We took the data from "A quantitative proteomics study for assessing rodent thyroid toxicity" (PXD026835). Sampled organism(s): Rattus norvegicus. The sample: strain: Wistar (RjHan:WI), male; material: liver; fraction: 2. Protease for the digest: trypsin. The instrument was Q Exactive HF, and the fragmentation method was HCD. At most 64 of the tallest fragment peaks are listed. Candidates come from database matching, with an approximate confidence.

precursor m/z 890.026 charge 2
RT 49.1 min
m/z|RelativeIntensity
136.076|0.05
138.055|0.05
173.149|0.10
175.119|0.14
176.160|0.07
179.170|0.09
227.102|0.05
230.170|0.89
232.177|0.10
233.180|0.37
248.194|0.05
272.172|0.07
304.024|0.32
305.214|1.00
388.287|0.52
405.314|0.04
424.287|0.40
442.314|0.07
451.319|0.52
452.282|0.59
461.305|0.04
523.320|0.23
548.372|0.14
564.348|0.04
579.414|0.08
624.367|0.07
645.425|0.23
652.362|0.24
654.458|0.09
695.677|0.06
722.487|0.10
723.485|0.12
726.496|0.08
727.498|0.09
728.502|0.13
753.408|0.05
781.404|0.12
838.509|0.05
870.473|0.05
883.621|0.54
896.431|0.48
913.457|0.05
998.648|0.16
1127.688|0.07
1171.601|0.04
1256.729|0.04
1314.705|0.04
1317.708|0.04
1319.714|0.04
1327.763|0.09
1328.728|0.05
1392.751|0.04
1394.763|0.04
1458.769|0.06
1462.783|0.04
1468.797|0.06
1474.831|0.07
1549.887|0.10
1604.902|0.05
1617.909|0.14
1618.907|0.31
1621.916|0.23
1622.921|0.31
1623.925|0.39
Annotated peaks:
| m/z | ion |
|---|---|
| 451.319 | y1 |
| 883.621 | y2 |
| 998.648 | y3 |
| 1127.688 | y4 |
| 564.348 | y4²⁺ |
| 1256.729 | y5 |
| 1327.763 | y6 |
| 452.282 | b1 |
| 523.320 | b2 |
| 652.362 | b3 |
| 781.404 | b4 |
| 896.431 | b5 |
| 1328.728 | b6 |
| 424.287 | a1 |
| 624.367 | a3 |
| 753.408 | a4 |
| 305.214 | cleaved tag |
Best hit: [TMTpro]-FAEEDK[TMTpro]K[TMTpro] - very strong, 99%
PTMs: a TMTpro tag on the N-terminus, a TMTpro tag on K6 and a TMTpro tag on K7
Chemical formula: C62[13C]21H134N12[15N]6O23
Matched intensity: 43%
From protein: Endoplasmic reticulum chaperone BiP (Hspa5, P06761)
Residues: 548-554
Protein's organism: Rattus norvegicus
Precursor neutral mass: 1778.037 Da
Order taken from the database: none